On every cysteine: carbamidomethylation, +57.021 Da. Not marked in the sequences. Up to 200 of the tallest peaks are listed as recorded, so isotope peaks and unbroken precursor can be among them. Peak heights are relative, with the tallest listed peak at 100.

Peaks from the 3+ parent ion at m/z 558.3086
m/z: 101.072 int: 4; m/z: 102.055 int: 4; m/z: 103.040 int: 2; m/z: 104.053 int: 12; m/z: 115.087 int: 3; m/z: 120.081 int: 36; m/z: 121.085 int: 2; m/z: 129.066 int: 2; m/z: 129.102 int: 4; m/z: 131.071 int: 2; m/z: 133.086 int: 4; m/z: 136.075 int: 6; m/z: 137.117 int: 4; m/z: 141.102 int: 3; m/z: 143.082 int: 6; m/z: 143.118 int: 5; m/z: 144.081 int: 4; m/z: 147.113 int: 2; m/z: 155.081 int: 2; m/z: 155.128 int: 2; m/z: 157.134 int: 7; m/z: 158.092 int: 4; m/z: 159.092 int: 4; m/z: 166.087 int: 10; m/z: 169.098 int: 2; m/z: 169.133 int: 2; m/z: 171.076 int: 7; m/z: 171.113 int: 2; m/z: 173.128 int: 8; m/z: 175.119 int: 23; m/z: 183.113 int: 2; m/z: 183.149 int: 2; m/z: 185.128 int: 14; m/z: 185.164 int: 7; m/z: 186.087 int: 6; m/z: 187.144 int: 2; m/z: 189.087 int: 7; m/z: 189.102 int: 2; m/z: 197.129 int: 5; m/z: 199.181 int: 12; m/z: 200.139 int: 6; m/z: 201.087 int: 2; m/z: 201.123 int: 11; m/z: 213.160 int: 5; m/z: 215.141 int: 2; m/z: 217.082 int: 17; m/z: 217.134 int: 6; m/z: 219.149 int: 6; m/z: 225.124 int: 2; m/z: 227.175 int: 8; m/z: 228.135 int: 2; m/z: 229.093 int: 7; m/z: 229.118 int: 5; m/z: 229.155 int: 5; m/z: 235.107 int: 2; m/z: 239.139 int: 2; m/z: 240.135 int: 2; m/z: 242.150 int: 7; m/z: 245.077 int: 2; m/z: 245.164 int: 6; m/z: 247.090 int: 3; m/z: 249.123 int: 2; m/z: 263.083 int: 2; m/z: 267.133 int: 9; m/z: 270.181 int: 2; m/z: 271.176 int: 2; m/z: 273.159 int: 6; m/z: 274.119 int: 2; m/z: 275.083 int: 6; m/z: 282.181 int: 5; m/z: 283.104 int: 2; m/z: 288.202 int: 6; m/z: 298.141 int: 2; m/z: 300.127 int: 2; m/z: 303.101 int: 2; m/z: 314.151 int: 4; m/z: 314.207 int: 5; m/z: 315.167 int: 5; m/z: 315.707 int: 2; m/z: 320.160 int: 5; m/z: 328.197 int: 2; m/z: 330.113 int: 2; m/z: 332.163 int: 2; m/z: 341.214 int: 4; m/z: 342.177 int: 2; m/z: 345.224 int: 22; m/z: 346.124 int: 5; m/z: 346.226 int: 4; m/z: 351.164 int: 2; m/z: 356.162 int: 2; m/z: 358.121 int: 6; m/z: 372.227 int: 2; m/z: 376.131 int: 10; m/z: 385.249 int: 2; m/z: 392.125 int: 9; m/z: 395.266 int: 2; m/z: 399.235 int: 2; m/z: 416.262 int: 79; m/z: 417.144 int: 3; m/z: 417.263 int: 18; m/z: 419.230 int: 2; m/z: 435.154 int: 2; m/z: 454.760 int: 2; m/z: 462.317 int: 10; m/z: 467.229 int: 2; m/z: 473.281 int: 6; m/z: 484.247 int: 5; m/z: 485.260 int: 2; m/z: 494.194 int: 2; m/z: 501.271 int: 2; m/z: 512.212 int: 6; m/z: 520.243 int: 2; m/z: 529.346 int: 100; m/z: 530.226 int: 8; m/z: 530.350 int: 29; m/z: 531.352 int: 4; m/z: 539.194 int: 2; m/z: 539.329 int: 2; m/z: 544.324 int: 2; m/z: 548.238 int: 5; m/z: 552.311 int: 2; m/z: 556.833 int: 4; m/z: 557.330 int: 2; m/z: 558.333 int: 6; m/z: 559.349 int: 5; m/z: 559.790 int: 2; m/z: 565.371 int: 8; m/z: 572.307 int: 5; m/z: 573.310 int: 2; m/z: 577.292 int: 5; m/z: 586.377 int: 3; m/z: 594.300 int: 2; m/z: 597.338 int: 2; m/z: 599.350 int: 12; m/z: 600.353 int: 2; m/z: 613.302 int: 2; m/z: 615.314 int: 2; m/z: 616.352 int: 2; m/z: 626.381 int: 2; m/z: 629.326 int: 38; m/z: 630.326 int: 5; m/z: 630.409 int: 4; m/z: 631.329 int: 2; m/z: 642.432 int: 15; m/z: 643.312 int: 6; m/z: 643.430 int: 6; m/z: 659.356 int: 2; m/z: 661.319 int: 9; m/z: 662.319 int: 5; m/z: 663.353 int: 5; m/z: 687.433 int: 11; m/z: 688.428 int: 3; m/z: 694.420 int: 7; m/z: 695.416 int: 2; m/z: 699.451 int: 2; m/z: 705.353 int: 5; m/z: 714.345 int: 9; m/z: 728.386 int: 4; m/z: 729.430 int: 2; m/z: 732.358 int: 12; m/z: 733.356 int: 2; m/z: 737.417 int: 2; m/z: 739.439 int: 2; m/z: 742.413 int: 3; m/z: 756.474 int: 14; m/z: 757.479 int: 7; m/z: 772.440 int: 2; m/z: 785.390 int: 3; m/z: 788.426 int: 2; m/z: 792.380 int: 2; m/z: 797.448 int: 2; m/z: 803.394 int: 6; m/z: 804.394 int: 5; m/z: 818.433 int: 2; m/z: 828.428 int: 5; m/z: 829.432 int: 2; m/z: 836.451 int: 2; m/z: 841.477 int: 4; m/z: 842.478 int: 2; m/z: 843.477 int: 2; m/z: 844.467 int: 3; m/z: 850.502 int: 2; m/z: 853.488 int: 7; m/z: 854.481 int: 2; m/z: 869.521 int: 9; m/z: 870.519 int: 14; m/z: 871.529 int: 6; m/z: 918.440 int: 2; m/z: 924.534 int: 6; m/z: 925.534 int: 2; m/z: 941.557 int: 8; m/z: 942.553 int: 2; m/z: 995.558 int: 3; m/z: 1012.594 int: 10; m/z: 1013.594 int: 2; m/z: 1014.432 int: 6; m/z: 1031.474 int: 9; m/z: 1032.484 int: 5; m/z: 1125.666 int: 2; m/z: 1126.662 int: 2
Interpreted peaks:
y1	175.12
y2	288.20
y3	345.22
y4	416.26
y5	529.35
y6	642.43
y7	756.47
y8	870.52
y9	941.56
y10	1012.59
y11	1125.67
b2	217.08
b4	435.15
b5	548.24
b6	661.32
b7	732.36
b8	803.39
b10	1031.47
y1-NH3	158.09
y2-NH3	271.18
y3-NH3	328.20
y4-NH3	399.24
y7-NH3	739.44
y8-NH3	853.49
y9-NH3	924.53
y10-NH3	995.56
b3-H2O	330.11
b4-H2O	417.14
b5-H2O	530.23
b6-H2O	643.31
b7-H2O	714.35
b8-H2O	785.39
a2	189.09
a5	520.24
p-H2O+++	552.31
int AG-CO	101.07
int AA-CO	115.09
int AG	129.07
int AA	143.08
int GL-CO	143.12
int LA-CO	157.13
int GL	171.11
int SL-CO	173.13
int SL-H2O	183.11
int LA	185.13
int AN	186.09
int LL-CO	199.18
int NL-CO	200.14
int SL	201.12
int LL	227.18
int NL	228.14
int NN	229.09
int LAG	242.15
int MSL-H2O	314.15
int SLL	314.21
int MSL	332.16
int NNL	342.18
immonium M	104.05
y3 13C	346.23
y4 13C	417.26
y5 13C	530.35
y5 13C2	531.35
y6 13C	643.43
b6 13C	662.32
b7 13C	733.36
y7 13C	757.48
b8 13C	804.39
y8 13C	871.53
y9-NH3 13C	925.53
y9 13C	942.55
y10 13C	1013.59
b10 13C	1032.48
y11 13C	1126.66
Sequence: N[+0.9840]TMSLLAANNLLAGLR (prob. 99%)
Modifications: deamidation on N1 | Molecular formula: C71H125N21O23S | Error: +3.7 ppm | Intensity explained: 56% | Neutral mass: 1671.904 Da

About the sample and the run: The sample material stems from Homo sapiens. Sample details: material: prostate tissue, FFPE radical prostatectomy; extract: whole cell protein extract, FASP digest; method: super-SILAC spike-in, SAX fractionation, Q Exactive. Digestion: trypsin. Frag. method: HCD.